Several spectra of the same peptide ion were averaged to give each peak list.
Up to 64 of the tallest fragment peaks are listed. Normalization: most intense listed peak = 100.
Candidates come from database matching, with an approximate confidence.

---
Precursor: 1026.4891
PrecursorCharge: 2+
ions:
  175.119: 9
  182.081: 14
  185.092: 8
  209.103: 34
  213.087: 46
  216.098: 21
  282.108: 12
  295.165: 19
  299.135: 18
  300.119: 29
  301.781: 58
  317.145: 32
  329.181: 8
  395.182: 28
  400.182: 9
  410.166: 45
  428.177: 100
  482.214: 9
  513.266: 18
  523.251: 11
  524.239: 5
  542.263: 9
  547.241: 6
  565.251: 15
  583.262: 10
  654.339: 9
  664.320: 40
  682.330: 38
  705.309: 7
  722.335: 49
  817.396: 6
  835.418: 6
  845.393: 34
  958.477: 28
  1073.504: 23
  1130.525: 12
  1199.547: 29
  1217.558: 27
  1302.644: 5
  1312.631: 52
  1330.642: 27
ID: AHWSTVYLDGSLPDSQIY
Conf.: confident, 99%
Modified residues: none
Elemental formula: C94H134N22O30
Monoisotopic mass: 2050.9636 Da
Matched intensity: 77%
Protein match: Uncharacterized protein YjbR (yjbR, P0AF50)
Species: Escherichia coli
Residues the ladder does not order: A1-H2, P13-Q16
Fragment assignments: y_1 (182.081); int PD-CO (185.092); b_2 (209.103); int PD (213.087); int SQ (216.098); int PDS-H2O (282.108); y_2 (295.165); int PDS (300.119); int SQI (329.181); b_3 (395.182); int PDSQ (428.177); b_4 (482.214); b_5-H2O (565.251); b_5 (583.262); a_6 (654.339); b_6-H2O (664.320); b_6 (682.330); y_6-NH3 (705.309); y_6 (722.335); a_7 (817.396); y_7 (835.418); b_7 (845.393); b_8 (958.477); b_9 (1073.504); b_10 (1130.525); b_11-H2O (1199.547); b_11 (1217.558); a_12 (1302.644); b_12-H2O (1312.631); b_12 (1330.642)

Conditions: Sampled organism(s): Escherichia coli. Fragmentation: HCD.